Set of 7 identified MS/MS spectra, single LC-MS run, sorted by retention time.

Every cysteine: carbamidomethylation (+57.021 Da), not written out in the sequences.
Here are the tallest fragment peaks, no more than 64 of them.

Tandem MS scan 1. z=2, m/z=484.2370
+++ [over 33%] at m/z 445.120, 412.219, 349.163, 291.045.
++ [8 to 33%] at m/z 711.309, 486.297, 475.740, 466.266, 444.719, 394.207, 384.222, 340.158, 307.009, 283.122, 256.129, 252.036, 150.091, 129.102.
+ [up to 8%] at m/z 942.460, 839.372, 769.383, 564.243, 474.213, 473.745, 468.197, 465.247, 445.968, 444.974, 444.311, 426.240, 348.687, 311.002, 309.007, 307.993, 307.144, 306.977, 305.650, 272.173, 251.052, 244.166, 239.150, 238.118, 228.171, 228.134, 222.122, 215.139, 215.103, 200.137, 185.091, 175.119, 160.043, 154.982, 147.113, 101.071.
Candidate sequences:
#1 KQFGAECK (probable)
From protein: Pleiotrophin (Ptn, P63090)
Location: 93-100
Explained peaks: [(147.113, "y1"), (307.144, "y2"), (564.243, "y5"), (711.309, "y6"), (839.372, "y7"), (129.102, "y1-H2O"), (239.150, "b2-H2O"), (222.122, "b4-H2O++"), (101.071, "imm(Q)")]

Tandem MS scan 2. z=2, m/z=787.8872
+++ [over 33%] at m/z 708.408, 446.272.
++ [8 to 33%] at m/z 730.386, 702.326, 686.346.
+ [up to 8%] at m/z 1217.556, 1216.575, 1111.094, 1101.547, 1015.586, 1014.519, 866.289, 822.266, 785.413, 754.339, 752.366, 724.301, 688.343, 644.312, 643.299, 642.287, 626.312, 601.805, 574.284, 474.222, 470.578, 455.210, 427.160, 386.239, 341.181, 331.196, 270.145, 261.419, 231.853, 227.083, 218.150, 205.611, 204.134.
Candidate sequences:
#1 VSTADSTQVDGGAPAAK (probable)
From protein: Band 4.1-like protein 1 (Epb41l1, Q9WTP0)
Location: 720-736
Explained peaks: [(218.150, "y2"), (386.239, "y4"), (686.346, "y8"), (785.413, "y9"), (1014.519, "y11"), (1101.547, "y12"), (1216.575, "y13"), (644.312, "y14++"), (474.222, "b5"), (270.145, "b3-H2O"), (341.181, "b4-H2O")]

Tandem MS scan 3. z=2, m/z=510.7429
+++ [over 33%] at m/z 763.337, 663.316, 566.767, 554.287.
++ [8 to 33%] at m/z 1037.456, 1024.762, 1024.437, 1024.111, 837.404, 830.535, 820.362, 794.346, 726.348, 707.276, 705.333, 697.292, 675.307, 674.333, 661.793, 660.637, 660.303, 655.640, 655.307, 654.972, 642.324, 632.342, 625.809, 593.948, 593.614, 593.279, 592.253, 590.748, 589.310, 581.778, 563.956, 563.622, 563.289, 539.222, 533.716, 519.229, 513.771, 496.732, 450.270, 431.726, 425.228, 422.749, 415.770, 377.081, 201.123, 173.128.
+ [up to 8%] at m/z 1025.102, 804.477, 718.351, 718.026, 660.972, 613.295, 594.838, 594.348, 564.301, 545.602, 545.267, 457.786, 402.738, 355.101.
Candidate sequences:
#1 SLLDACEGR (probable)
Explained peaks: [(592.253, "y5"), (707.276, "y6"), (820.362, "y7"), (201.123, "b2"), (660.303, "b6"), (173.128, "a2")]

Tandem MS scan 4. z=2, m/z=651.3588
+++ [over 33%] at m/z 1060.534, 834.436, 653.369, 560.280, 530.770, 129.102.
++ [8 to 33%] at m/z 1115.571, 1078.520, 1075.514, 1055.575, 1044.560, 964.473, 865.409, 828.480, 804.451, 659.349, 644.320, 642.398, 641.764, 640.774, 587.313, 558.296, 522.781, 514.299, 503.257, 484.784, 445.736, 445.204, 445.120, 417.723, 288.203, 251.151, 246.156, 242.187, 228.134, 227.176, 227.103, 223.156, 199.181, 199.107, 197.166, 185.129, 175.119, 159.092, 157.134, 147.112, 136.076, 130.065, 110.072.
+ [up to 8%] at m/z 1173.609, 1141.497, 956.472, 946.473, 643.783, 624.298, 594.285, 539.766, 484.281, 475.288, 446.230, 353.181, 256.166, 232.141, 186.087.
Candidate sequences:
#1 KLPEPLFTNDK (secure)
Explained peaks: [(147.112, "y1"), (624.298, "y5"), (834.436, "y7"), (417.723, "y7++"), (1060.534, "y9"), (530.770, "y9++"), (1173.609, "y10"), (587.313, "y10++"), (242.187, "b2"), (129.102, "y1-H2O")]

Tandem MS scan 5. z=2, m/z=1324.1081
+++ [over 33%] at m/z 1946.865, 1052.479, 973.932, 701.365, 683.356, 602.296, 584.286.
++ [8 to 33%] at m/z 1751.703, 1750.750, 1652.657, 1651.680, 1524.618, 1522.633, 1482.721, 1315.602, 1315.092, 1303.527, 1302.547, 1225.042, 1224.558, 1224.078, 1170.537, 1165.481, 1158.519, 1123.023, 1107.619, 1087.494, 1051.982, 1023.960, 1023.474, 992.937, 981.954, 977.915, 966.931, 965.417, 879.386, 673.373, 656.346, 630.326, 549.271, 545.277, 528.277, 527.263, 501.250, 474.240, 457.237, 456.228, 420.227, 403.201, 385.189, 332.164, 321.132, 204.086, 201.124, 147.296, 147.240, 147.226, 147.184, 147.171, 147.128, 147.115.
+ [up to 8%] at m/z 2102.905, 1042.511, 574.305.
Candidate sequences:
#1 SIMAAAGVPVVEGYHGNDQSDECLK (secure)
From protein: Methylcrotonoyl-CoA carboxylase subunit alpha, mitochondrial (Mccc1, Q5I0C3)
Location: 164-188
Explained peaks: [(147.115, "y1"), (420.227, "y3"), (549.271, "y4"), (879.386, "y7"), (1165.481, "y10"), (1302.547, "y11"), (1522.633, "y13"), (1651.680, "y14"), (1750.750, "y15"), (1946.865, "y17"), (973.932, "y17++"), (1023.474, "y18++"), (2102.905, "y19"), (1051.982, "y19++"), (1087.494, "y20++"), (1123.023, "y21++"), (1158.519, "y22++"), (201.124, "b2"), (332.164, "b3"), (403.201, "b4"), (474.240, "b5"), (545.277, "b6"), (602.296, "b7"), (701.365, "b8"), (1482.721, "b15"), (965.417, "y17-NH3++"), (385.189, "b4-H2O"), (456.228, "b5-H2O"), (527.263, "b6-H2O"), (584.286, "b7-H2O"), (683.356, "b8-H2O"), (574.305, "a7"), (673.373, "a8"), (1315.092, "precursor-H2O++"), (1315.602, "precursor-NH3++"), (1052.479, "y19++ isotope")]

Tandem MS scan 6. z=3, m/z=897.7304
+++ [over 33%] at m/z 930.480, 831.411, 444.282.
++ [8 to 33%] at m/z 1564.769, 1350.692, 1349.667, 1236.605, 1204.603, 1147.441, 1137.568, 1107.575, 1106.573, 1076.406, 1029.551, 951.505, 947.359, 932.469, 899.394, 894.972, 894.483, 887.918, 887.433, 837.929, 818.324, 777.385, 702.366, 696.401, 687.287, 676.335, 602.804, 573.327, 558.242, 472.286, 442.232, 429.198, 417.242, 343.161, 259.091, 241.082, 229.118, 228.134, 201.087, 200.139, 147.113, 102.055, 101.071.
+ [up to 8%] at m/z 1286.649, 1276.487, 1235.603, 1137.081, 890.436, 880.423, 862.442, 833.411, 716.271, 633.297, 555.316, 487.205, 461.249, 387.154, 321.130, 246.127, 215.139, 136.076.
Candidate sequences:
#1 AEVEEEMEEAEEEQVVEEEPTVK (secure)
From protein: Nucleolar protein 58 (Nop58, Q9QZ86)
Location: 468-490
Explained peaks: [(147.113, "y1"), (444.282, "y4"), (573.327, "y5"), (702.366, "y6"), (831.411, "y7"), (930.480, "y8"), (1029.551, "y9"), (1286.649, "y11"), (201.087, "b2"), (429.198, "b4"), (558.242, "b5"), (687.287, "b6"), (818.324, "b7"), (947.359, "b8"), (1076.406, "b9"), (1147.441, "b10"), (1276.487, "b11"), (555.316, "y5-H2O"), (200.139, "internal-QV-CO"), (228.134, "internal-QV"), (229.118, "internal-EV"), (241.082, "internal-EE-H2O"), (259.091, "internal-EE"), (387.154, "internal-EEQ"), (487.205, "internal-EVEE"), (101.071, "imm(Q)"), (102.055, "imm(E)")]

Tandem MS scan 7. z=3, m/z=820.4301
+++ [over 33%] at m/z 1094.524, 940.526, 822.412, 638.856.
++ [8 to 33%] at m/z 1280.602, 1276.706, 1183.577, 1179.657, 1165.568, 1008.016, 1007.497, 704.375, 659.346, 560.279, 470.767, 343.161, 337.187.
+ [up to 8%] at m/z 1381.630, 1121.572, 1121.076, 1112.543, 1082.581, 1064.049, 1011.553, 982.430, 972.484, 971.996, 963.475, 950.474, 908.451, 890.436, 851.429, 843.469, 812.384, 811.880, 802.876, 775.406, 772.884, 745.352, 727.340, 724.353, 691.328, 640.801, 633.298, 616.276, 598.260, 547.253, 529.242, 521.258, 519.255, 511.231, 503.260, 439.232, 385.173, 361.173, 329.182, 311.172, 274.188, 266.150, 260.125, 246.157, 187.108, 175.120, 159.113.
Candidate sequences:
#1 SVATGPMTPQAAAPPAAPPVFPEVR (probable)
From protein: G protein-regulated inducer of neurite outgrowth 1 (Gprin1, A0A8I6AJM0)
Location: 772-796
Explained peaks: [(175.120, "y1"), (274.188, "y2"), (843.469, "y7"), (940.526, "y8"), (470.767, "y8++"), (1011.553, "y9"), (1179.657, "y11"), (1276.706, "y12"), (638.856, "y12++"), (187.108, "b2"), (745.352, "b8"), (1112.543, "b12"), (1183.577, "b13"), (727.340, "b8-H2O"), (1094.524, "b12-H2O"), (1165.568, "b13-H2O"), (159.113, "a2"), (266.150, "internal-APP"), (311.172, "internal-AAAP"), (329.182, "internal-VATG"), (337.187, "internal-AAPP"), (439.232, "internal-PQAAA")]

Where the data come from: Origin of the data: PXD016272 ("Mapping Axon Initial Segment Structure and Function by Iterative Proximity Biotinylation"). The sample comes from Rattus norvegicus. Conditions of this sample: strain: Sprague-Dawley; material: primary hippocampal neurons; extract: streptavidin pull-down of biotinylated proteins. Protease for the digest: trypsin. Precursor fragmentation: HCD.